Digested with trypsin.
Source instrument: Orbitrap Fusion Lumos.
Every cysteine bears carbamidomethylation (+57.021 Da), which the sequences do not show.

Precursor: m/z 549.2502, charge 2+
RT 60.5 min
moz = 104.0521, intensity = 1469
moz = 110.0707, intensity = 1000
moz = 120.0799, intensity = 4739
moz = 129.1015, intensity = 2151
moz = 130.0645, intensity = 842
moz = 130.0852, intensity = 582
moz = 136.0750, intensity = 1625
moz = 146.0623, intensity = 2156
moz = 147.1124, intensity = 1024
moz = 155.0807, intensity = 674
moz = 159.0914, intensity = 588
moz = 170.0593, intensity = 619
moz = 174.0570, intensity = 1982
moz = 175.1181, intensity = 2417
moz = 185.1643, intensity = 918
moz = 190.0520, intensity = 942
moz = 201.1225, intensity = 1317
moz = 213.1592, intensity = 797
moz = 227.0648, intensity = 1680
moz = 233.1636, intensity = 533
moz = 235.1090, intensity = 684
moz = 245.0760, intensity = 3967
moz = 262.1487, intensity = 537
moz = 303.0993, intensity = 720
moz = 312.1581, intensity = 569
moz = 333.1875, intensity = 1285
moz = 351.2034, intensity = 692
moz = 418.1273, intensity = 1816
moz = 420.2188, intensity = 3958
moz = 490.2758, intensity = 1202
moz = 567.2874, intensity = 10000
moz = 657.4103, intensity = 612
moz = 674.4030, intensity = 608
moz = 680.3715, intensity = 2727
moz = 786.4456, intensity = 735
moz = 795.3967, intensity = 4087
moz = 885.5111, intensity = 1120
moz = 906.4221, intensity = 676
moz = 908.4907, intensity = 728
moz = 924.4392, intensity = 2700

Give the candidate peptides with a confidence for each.
[Acetyl]-MEDIFSASR
ID confidence: almost certain

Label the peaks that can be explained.
m/z 104.0521: imm(M)
m/z 120.0799: imm(F)
m/z 146.0623: a1
m/z 174.0570: b1
m/z 175.1181: y1
m/z 227.0648: int. ED-H2O
m/z 235.1090: int. FS
m/z 245.0760: int. ED
m/z 262.1487: y2
m/z 303.0993: b2
m/z 333.1875: y3
m/z 418.1273: b3
m/z 420.2188: y4
m/z 567.2874: y5
m/z 680.3715: y6
m/z 795.3967: y7
m/z 906.4221: y8-H2O
m/z 924.4392: y8

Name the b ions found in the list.
b1, b2 and b3.

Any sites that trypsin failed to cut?
The peptide contains none.